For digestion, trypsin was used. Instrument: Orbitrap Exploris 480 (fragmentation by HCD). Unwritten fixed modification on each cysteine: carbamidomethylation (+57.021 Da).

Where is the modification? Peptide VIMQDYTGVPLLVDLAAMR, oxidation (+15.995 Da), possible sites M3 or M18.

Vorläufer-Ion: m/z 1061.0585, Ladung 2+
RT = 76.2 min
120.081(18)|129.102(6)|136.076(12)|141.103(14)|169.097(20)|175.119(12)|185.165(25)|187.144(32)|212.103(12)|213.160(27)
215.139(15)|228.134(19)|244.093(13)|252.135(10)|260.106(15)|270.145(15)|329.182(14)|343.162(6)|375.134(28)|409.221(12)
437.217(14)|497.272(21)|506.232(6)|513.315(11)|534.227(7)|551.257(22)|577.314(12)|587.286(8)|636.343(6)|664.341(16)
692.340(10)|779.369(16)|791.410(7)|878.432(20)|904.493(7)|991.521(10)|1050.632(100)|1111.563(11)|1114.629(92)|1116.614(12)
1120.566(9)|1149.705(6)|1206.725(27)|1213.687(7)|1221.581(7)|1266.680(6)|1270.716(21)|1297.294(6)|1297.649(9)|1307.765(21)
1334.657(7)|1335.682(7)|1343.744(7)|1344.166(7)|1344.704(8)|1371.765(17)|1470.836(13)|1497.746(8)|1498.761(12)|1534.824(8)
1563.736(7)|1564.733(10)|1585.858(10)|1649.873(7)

The peptide is VIMQDYTGVPLLVDLAAM[+15.9949]R; the site is M18. The observation of y10 at 1114.629, y12 at 1270.716 and y13 at 1371.765 is consistent with M18 and inconsistent with M3.

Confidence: 0.99
Peak annotations:
m/z 136.076: Imm-Y
m/z 175.119: y1
m/z 185.165: a2
m/z 213.160: b2
m/z 375.134: MQD internal
m/z 513.315: y5-CH4SO
m/z 577.314: y5
m/z 587.286: b5
m/z 692.340: y6
m/z 791.410: y7
m/z 904.493: y8
m/z 1050.632: y10-CH4SO
m/z 1114.629: y10
m/z 1149.705: y11-CH4SO
m/z 1206.725: y12-CH4SO
m/z 1213.687: y11
m/z 1270.716: y12
m/z 1307.765: y13-CH4SO
m/z 1371.765: y13
m/z 1470.836: y14-CH4SO
m/z 1534.824: y14
m/z 1585.858: y15-CH4SO